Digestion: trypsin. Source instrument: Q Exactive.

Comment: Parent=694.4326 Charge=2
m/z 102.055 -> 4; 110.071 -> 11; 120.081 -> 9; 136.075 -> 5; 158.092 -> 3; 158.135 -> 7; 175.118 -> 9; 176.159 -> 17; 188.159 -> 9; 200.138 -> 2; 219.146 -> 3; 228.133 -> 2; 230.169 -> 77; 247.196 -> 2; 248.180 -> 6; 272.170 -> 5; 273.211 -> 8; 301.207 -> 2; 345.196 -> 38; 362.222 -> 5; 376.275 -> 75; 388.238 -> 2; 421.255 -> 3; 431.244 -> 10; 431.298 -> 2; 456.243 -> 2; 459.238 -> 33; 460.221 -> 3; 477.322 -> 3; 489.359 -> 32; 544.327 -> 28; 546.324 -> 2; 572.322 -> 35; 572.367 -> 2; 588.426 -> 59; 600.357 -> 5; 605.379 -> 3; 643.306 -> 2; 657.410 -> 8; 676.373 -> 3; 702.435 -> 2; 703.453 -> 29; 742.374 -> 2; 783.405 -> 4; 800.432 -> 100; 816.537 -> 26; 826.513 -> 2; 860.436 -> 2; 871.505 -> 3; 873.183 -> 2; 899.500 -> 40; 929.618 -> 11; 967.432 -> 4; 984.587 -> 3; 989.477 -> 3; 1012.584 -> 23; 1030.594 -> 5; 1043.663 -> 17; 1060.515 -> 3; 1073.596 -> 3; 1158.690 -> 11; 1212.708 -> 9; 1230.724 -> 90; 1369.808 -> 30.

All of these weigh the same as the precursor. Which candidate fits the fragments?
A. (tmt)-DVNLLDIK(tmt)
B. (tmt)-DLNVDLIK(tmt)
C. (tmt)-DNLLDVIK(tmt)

The answer is C, (tmt)-DNLLDVIK(tmt).

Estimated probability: 99%
Ion assignments:
  200.14 int. NL-CO
  228.13 int. NL
  230.17 cleaved tag
  345.20 b1
  376.28 y1
  431.24 a2
  456.24 int. NLLD
  459.24 b2
  489.36 y2
  544.33 a3
  572.32 b3
  588.43 y3
  703.45 y4
  783.41 b5-NH3
  800.43 b5
  816.54 y5
  871.51 a6
  899.50 b6
  929.62 y6
  984.59 a7
  1012.58 b7
  1043.66 y7